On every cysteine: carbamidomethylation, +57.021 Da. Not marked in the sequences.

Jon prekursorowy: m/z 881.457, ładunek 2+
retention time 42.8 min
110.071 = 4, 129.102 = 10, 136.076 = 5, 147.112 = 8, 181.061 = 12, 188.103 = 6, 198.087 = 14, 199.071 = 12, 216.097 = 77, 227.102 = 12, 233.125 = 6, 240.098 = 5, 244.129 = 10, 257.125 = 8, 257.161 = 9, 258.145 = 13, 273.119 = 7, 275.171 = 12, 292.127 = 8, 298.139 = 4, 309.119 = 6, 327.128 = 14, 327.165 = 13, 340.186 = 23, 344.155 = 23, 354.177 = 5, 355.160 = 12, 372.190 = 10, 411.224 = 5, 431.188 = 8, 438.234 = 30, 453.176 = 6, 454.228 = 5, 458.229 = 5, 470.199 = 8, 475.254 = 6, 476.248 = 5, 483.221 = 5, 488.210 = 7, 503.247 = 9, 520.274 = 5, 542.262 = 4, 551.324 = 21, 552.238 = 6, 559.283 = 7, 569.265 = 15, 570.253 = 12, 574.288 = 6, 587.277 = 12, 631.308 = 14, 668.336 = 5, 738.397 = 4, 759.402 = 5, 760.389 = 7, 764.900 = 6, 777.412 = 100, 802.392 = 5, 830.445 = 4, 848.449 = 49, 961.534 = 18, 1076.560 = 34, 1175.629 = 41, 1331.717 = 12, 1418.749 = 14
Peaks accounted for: [(147.112, "y1"), (275.171, "y2"), (438.234, "y3"), (551.324, "y4"), (777.412, "y6"), (848.449, "y7"), (961.534, "y8"), (1076.560, "y9"), (1175.629, "y10"), (1331.717, "y12"), (1418.749, "y13"), (216.097, "b2"), (344.155, "b3"), (431.188, "b4"), (488.210, "b5"), (587.277, "b6"), (129.102, "y1-H2O"), (257.161, "y2-H2O"), (258.145, "y2-NH3"), (759.402, "y6-H2O"), (760.389, "y6-NH3"), (830.445, "y7-H2O"), (764.900, "y14-H2O++"), (198.087, "b2-H2O"), (199.071, "b2-NH3"), (327.128, "b3-NH3"), (470.199, "b5-H2O"), (569.265, "b6-H2O"), (570.253, "b6-NH3"), (668.336, "b7-H2O"), (188.103, "a2"), (559.283, "a6"), (227.102, "internal-PE"), (244.129, "internal-SGV"), (257.125, "internal-QQ"), (273.119, "internal-QSG"), (292.127, "internal-YQ"), (298.139, "internal-APE"), (340.186, "internal-PEL"), (372.190, "internal-QSGV"), (411.224, "internal-IAPE"), (503.247, "internal-PELY"), (631.308, "internal-PELYQ"), (136.076, "Y immonium")]
Top hit: SQQSGVVDIAPELYQK
Confidence in the match: 0.99
PTMs: none | Molecular formula: C77H124N20O27 | Monoisotopic mass: 1760.8945 Da | Explained intensity: 85% | Backbone bonds with an ion: 13 of 15 | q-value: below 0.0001

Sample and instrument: enzyme=trypsin. Fragmentation: HCD; instrument: Q Exactive.